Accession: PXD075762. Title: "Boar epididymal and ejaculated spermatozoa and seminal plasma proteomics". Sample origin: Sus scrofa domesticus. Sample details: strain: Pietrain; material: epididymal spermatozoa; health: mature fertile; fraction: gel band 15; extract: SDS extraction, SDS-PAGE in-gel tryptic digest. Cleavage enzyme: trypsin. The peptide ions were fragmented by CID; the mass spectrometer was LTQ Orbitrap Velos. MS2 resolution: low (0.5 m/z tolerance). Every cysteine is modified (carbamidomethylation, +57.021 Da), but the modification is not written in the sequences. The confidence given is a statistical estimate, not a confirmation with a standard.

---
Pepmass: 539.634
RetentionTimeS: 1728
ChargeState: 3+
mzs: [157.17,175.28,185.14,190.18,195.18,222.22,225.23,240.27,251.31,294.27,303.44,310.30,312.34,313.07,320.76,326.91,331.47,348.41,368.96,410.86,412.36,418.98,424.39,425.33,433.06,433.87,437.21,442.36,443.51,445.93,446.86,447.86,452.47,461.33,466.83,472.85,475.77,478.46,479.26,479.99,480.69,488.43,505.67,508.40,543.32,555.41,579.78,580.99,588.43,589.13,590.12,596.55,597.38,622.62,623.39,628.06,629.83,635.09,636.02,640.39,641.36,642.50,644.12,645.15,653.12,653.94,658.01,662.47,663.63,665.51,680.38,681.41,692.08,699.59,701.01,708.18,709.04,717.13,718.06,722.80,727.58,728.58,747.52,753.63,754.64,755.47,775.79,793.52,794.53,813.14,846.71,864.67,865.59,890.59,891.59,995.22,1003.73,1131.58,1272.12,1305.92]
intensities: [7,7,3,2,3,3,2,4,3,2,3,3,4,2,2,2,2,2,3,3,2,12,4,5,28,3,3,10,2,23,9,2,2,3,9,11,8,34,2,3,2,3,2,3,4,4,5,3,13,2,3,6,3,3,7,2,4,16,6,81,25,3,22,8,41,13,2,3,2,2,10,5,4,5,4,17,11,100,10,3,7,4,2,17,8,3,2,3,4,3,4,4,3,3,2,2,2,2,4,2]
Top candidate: AIKELGDHITNLHR [0.99]
Mods: none | Calculated monoisotopic mass: 1615.8794 Da | Backbone bonds with an ion: 9 of 13 | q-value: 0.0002 | Neutral mass: 1615.880 Da | Residues whose order the peaks leave open: A1-I2, G6-D7, T10-L12
Fragment assignments: 175.28 is y1; 185.14 is b2; 312.34 is y2; 433.06 is b8(2+); 442.36 is b4; 443.51 is b4+i; 445.93 is y7(2+); 478.46 is y12(3+); 555.41 is b5; 640.39 is y5; 641.36 is y5+i; 644.12 is y11-H2O(2+); 653.12 is y11(2+); 708.18 is y12-H2O(2+); 717.13 is y12(2+); 727.58 is b7; 728.58 is b7+i; 753.63 is y6; 754.64 is y6+i; 864.67 is b8; 865.59 is b8+i; 890.59 is y7; 891.59 is y7+i; 1305.92 is b12